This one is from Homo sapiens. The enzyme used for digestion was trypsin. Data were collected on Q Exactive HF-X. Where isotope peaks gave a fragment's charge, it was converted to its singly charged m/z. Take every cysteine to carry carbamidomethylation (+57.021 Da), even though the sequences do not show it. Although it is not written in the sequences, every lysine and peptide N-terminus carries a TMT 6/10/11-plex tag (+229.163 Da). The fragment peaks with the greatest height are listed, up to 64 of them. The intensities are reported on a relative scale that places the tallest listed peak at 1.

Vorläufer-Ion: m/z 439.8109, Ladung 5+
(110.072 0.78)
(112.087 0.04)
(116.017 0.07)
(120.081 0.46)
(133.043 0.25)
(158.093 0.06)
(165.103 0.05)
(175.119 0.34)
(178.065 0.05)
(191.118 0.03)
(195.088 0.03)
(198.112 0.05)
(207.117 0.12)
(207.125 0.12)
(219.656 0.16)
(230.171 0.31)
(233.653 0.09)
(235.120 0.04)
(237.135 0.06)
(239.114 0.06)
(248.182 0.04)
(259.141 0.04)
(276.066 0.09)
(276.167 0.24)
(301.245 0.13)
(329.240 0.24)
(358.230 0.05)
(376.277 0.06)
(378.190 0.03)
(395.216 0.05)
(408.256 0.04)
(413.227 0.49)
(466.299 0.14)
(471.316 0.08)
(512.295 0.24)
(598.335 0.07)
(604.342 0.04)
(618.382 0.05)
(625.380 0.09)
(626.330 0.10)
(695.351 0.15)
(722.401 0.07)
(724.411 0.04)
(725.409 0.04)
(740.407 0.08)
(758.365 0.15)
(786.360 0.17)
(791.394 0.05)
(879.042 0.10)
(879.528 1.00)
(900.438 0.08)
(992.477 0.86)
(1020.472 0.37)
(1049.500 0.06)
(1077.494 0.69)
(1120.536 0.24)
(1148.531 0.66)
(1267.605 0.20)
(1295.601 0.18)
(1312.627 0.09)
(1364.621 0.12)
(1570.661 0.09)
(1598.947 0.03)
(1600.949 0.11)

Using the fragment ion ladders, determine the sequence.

The precursor has m/z 439.8109 and charge 5+, which gives a neutral mass of 2194.018 Da.

y series, read from the C-terminus, beginning at water plus a proton (19.018):
y1 175.119: +156.101 = R
y2 276.167: +101.048 = T
y3 413.227: +137.060 = H
y4 512.295: +99.068 = V
y5 625.380: +113.085 = L/I
y6 740.407: +115.027 = D
y7 900.438: +160.031 = C(+57.02)
y? 1312.627: +412.189 = residues left unassigned
The whole peptide (MH+) lies 882.40 above the last y ion, matching residues left unassigned

Take a proton (1.007) as the start and read the b series from the N-terminus:
b1 329.240: +328.233 = V with the terminal +229.16
b2 466.299: +137.059 = H
b3 626.330: +160.031 = C(+57.02)
b4 786.360: +160.030 = C(+57.02)
b6 1020.472: +234.112 = a gap, perhaps A + Y, or F + S, or H + P
b7 1077.494: +57.022 = G
b8 1148.531: +71.037 = A
b9 1295.601: +147.070 = F
b11 1570.661: +275.060 = a gap, perhaps C(+57.02) + D

The complement of y 1312.627 lies 97.05 from b 786.360: P
The complement of y 1312.627 lies 137.07 from b 1020.472: H

The matched peptide is VHCCPHGAFCDLVHTR, calculated mass 2194.019 Da. The ladders do not distinguish L from I.

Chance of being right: 99%
Identified fragments: Imm-H = 110.07, Imm-R-NH3 = 112.09, Imm-F = 120.08, Imm-C(cam) = 133.04, y1-NH3 = 158.09, y1 = 175.12, int HG = 195.09, y3-H2O²⁺ = 198.11, y3²⁺ = 207.12, int PH-CO = 207.13, tag ion = 230.17, b2²⁺ = 233.65, int PH = 235.12, int VH = 237.14, int HT = 239.11, y2-NH3 = 259.14, int CD = 276.07, y2 = 276.17, a1 = 301.25, b1 = 329.24, y3-H2O = 395.22, y3 = 413.23, b2 = 466.30, y4 = 512.30, a3 = 598.34, y5 = 625.38, b3 = 626.33, y6-H2O = 722.40, y6 = 740.41, a4 = 758.37, b4 = 786.36, y7 = 900.44, a6 = 992.48, b6 = 1020.47, a7 = 1049.50, b7 = 1077.49, a8 = 1120.54, b8 = 1148.53, a9 = 1267.61, b9 = 1295.60, y11 = 1312.63, b11 = 1570.66